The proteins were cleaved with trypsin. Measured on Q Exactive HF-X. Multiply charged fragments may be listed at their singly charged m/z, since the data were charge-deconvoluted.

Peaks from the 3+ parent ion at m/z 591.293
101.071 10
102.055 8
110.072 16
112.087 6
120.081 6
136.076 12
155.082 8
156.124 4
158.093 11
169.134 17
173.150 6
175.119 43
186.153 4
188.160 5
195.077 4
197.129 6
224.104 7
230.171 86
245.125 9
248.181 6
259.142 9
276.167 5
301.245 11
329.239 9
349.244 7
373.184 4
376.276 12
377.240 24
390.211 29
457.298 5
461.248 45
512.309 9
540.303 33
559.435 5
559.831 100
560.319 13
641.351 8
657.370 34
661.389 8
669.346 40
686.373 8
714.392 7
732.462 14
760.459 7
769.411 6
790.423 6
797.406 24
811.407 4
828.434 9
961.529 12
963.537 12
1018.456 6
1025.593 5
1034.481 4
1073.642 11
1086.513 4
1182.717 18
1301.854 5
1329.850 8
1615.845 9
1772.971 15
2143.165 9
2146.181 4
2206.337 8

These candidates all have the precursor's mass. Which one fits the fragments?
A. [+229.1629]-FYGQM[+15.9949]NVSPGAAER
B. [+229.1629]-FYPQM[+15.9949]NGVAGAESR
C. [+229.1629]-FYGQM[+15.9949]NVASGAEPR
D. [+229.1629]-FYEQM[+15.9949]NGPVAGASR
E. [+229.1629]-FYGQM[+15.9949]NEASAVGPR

Option D. Looking at matched b and y ions, we get 3 for A, 3 for B, 3 for C, 11 for D and 4 for E.

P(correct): 99%
Labelled peaks: 175.119 is y1 +R; 390.211 is y4 +GAS; 461.248 is y5 +A; 560.319 is y6 +V; 657.370 is y7 +P; 714.392 is y8 +G; 828.434 is y9 +N; 377.240 is b1 +[+229.1629]-F; 540.303 is b2 +Y; 669.346 is b3 +E; 797.406 is b4 +Q; 158.093 is y1-NH3; 245.125 is y2-NH3; 373.184 is y4-NH3; 811.407 is y9-NH3; 349.244 is a1; 512.309 is a2; 641.351 is a3; 769.411 is a4; 155.082 is int. GP; 169.134 is int. PV-CO; 197.129 is int. PV; 101.071 is imm. Q; 102.055 is imm. E; 112.087 is imm. R-NH3; 120.081 is imm. F; 136.076 is imm. Y; 230.171 is intact tag